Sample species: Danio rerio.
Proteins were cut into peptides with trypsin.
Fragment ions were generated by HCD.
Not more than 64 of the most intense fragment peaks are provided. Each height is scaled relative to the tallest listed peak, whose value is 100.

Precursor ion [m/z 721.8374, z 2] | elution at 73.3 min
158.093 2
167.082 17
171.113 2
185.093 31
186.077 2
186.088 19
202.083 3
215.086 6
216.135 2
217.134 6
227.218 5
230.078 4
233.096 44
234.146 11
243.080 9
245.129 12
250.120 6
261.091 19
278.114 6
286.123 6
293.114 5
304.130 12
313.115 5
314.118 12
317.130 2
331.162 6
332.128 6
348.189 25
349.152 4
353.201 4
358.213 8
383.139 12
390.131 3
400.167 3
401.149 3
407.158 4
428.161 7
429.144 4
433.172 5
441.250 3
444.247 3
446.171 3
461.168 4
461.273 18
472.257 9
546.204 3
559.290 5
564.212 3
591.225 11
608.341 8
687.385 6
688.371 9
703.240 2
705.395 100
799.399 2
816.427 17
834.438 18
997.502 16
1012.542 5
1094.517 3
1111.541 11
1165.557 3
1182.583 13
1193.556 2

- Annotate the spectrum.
  y(2)+: 234.146
y(3)+: 348.189
y(4)+: 461.273
y(5)+: 608.341
y(6)+: 705.395
y(6)++: 353.201
y(7)+: 834.438
y(8)+: 997.502
y(9)+: 1111.541
y(10)+: 1182.583
b(2)+: 261.091
b(3)+: 332.128
b(4)+: 446.171
y(2)-H2O+: 216.135
y(3)-NH3+: 331.162
y(4)-NH3+: 444.247
y(6)-H2O+: 687.385
y(6)-NH3+: 688.371
y(7)-H2O+: 816.427
y(9)-NH3+: 1094.517
y(10)-NH3+: 1165.557
b(2)-H2O+: 243.080
b(3)-H2O+: 314.118
b(4)-H2O+: 428.161
b(4)-NH3+: 429.144
b(5)-H2O+: 591.225
a(2)+: 233.096
a(3)+: 304.130
int(AN-CO): 158.093
int(AN): 186.088
int(NS): 202.083
int(PF-CO): 217.134
int(PF): 245.129
int(NY-CO): 250.120
int(NY): 278.114
int(YE): 293.114
int(MAN): 317.130
int(ANY): 349.152
int(PFL): 358.213
int(NYE): 407.158
int(PFLN): 472.257
int(PFLNS): 559.290

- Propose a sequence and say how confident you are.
  EMANYEPFLNSK (99%)

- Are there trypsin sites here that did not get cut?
  Missed cleavages: none.